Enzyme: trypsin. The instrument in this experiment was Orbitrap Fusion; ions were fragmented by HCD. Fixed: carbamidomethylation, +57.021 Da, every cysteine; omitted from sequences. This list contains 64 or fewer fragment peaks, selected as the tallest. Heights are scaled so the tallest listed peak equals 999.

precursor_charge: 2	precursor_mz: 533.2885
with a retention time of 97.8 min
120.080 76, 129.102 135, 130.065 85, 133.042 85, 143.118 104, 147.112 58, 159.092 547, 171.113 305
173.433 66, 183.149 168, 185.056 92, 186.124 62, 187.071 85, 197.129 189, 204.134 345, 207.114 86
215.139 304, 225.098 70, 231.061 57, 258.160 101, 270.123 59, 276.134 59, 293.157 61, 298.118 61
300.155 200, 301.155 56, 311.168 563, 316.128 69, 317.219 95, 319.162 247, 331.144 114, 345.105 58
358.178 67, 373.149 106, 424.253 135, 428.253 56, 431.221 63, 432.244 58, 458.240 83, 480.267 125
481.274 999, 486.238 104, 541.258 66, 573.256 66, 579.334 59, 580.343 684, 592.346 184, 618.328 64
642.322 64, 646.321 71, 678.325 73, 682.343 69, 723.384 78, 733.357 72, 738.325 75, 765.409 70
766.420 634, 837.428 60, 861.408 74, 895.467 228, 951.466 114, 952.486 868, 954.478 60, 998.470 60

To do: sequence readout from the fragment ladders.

Taking the precursor at m/z 533.2885 with its charge of 2+, we get a neutral mass of 1064.562 Da.

y-ion series, C-terminus onward, starting at 19.018 (water plus a proton):
y? 311.168: +292.150 = a gap that this step does not resolve
y? 424.253: +113.085 = L/I
y? 481.274: +57.021 = G
y? 580.343: +99.069 = V
y? 766.420: +186.077 = W
y? 895.467: +129.047 = E
y? 952.486: +57.019 = G
Mass difference, last y ion to MH+: 113.08 = L/I

The b ions, taken from the N-terminus, build up from a proton (1.007):
b2 171.113: +170.106 = a gap, perhaps A + V, or G + L/I
b3 300.155: +129.042 = E
b4 486.238: +186.083 = W
b? 642.322: +156.084 = a gap, perhaps R, or G + V
Step from the final b ion to the whole peptide (MH+ - H2O): 405.24 = a gap that this step does not resolve

What the steps support is LGEWVGL<gap 292.150>; they leave the rest open. I and L are not distinguished.

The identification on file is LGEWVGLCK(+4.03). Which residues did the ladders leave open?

292.150: C(+57.02)K(+4.03), 292.151 by calculation
Peptide mass: 1064.563 Da (calculated).

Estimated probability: 99%
Labelled peaks: 311.168 y2, 424.253 y3, 481.274 y4, 580.343 y5, 766.420 y6, 895.467 y7, 952.486 y8, 171.113 b2, 300.155 b3, 486.238 b4, 642.322 b6, 293.157 y2-18, 143.118 a2, 458.240 a4, 187.071 internal GE, 298.118 internal EW-18, 316.128 internal EW, 331.144 internal GLC, 373.149 internal GEW, 133.042 imm(C(cam)), 159.092 imm(W)